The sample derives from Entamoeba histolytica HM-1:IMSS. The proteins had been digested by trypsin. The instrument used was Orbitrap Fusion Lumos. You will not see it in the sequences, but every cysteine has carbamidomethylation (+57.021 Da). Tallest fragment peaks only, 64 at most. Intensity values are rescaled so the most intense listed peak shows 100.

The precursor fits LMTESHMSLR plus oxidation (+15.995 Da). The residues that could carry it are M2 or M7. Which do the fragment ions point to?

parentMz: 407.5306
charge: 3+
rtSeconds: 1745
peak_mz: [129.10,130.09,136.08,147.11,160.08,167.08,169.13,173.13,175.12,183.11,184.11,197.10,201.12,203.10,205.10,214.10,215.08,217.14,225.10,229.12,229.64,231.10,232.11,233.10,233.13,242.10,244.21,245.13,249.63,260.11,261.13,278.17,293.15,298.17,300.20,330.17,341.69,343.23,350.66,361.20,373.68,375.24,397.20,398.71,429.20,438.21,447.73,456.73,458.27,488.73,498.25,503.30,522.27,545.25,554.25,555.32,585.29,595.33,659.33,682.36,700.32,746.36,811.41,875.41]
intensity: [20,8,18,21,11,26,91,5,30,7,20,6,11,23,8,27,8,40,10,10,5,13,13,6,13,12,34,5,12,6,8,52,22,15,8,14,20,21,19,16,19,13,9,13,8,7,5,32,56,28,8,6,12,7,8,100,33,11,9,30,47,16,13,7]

The ions y6(2+) at 373.68, y8(2+) at 488.73 and y6 at 746.36 fit M7 and not M2. M7 is the modified position, so the peptide reads LMTESHM[+15.9949]SLR.

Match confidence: 99%
Ions assigned:
m/z 175.12: y1
m/z 375.24: y3
m/z 522.27: y4
m/z 659.33: y5
m/z 330.17: y5(2+)
m/z 746.36: y6
m/z 373.68: y6(2+)
m/z 875.41: y7
m/z 438.21: y7(2+)
m/z 488.73: y8(2+)
m/z 554.25: y9(2+)
m/z 245.13: b2
m/z 458.27: y4-CH4SO
m/z 595.33: y5-CH4SO
m/z 298.17: y5-CH4SO(2+)
m/z 682.36: y6-CH4SO
m/z 341.69: y6-CH4SO(2+)
m/z 811.41: y7-CH4SO
m/z 429.20: y7-H2O(2+)
m/z 456.73: y8-CH4SO(2+)
m/z 545.25: y9-H2O(2+)
m/z 217.14: a2